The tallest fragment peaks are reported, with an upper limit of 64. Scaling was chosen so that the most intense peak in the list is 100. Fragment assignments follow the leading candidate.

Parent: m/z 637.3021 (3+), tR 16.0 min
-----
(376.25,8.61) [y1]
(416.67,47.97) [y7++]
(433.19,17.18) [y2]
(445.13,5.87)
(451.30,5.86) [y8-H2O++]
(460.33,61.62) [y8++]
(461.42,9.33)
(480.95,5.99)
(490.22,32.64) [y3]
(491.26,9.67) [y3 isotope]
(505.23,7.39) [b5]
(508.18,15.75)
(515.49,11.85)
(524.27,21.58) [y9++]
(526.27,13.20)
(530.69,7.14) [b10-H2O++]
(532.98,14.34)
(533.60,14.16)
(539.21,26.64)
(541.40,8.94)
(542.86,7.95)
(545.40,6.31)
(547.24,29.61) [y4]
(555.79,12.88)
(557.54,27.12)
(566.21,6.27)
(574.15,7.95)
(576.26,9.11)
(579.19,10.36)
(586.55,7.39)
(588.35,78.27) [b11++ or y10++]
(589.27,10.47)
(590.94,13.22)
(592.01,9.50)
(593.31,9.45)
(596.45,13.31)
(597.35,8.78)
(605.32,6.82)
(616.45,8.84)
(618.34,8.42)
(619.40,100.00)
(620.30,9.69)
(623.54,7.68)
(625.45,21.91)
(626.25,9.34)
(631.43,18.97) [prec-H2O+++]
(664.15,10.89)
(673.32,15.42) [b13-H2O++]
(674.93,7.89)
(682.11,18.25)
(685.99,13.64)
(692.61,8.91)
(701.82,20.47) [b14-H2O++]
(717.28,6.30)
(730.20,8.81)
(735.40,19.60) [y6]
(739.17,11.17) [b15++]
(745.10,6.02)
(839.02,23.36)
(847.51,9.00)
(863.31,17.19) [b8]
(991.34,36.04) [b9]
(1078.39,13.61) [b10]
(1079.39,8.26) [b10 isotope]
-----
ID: SQSSDTEQQSPTSGGGK[+229.1629]
Chance of being right: 99%
PTMs: a TMT 6/10/11-plex tag on K17 | Elemental formula: C72[13C]4H125N22[15N]O34 | Calculated mass: 1908.8864 Da | Error: -1.0 ppm | Bonds covered: 9 of 16 | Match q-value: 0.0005 | Protein's organism: Homo sapiens | Residues the ladder does not order: S1-D5, T6-Q8, T12-S13

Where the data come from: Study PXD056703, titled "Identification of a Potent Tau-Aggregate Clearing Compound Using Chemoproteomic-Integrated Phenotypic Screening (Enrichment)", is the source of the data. The sample analysed here came from Homo sapiens. Sample conditions: strain: SH-SY5Y; material: cell lysate; extract: streptavidin enrichment of probe-labelled proteins. Peptides were generated by digestion with trypsin. Note that the data were acquired on Orbitrap Fusion Lumos with CID fragmentation. Expect fragment mass errors of up to 0.5 m/z.